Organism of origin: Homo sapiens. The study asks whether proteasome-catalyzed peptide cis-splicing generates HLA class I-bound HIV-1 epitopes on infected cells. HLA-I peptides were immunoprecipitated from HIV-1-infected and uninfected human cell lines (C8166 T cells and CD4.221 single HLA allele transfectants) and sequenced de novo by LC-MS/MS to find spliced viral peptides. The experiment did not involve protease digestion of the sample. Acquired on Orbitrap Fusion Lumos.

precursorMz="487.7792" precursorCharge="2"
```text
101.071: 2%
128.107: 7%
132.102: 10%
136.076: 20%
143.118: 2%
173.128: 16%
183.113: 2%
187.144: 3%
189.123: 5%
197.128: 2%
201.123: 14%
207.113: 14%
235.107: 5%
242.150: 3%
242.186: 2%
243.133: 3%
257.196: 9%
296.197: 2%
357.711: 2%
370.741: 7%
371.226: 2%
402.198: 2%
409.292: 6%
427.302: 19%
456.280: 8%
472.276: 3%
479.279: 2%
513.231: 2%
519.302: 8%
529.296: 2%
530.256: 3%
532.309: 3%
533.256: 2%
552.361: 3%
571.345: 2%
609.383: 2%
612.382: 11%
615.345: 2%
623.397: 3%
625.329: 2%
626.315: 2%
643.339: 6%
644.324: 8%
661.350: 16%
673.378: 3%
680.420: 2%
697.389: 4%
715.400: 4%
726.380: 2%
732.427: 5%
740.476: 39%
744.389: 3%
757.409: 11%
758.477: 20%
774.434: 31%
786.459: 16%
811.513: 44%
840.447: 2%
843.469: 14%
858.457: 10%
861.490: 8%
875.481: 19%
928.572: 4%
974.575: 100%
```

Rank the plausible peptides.
VTIKEGSQL (prob. 99%)

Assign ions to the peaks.
101.071: imm(Q), 132.102: y1+, 173.128: a2+, 183.113: b2-H2O+, 201.123: b2+, 242.150: y2-H2O+, 243.133: y2-NH3+, 296.197: b3-H2O+, 371.226: int IKE, 402.198: int KEGS, 472.276: int TIKE, 533.256: y5+, 571.345: b5+, 643.339: y6-H2O+, 644.324: y6-NH3+, 661.350: y6+, 697.389: b7-H2O+, 715.400: b7+, 757.409: y7-NH3+, 774.434: y7+, 858.457: y8-NH3+, 875.481: y8+